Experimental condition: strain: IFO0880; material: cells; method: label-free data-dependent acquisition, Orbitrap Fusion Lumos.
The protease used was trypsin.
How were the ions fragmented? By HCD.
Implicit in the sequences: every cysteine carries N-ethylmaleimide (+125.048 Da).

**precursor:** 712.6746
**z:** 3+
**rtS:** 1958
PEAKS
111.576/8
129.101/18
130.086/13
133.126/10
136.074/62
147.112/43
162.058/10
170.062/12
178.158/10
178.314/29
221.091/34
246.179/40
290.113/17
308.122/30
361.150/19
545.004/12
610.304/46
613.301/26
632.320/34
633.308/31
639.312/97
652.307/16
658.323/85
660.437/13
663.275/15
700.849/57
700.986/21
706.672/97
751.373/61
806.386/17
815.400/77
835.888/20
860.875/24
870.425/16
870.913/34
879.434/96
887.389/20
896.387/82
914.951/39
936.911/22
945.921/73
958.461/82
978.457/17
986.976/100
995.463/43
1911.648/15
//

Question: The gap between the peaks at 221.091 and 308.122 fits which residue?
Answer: gap=87.031; residue=serine (S); residue mass=87.032

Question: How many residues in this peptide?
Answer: It has 19 residues.

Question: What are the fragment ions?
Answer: 147.112 y1 +K | 246.179 y2 +V | 632.320 y11^2 | 700.849 y12^2 +H | 751.373 y13^2 +T | 815.400 y14^2 +Q | 879.434 y15^2 +Q | 914.951 y16^2 +A | 610.304 y16^3 | 958.461 y17^2 +S | 639.312 y17^3 | 986.976 y18^2 +G | 658.323 y18^3 | 221.091 b2 +YG | 308.122 b3 +S | 860.875 b15^2 | 896.387 b16^2 +A | 945.921 b17^2 +V | 995.463 b18^2 +V | 129.101 y1-H2O | 130.086 y1-NH3 | 806.386 y14-H2O^2 | 870.425 y15-H2O^2 | 870.913 y15-NH3^2 | 978.457 y18-NH3^2 | 290.113 b3-H2O | 361.150 b4-H2O | 887.389 b16-H2O^2 | 936.911 b17-H2O^2 | 706.672 precursor-H2O^3 | 136.074 imm. Y

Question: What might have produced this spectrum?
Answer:
1. YGSAQQTHTSMRENEAVVK 0.99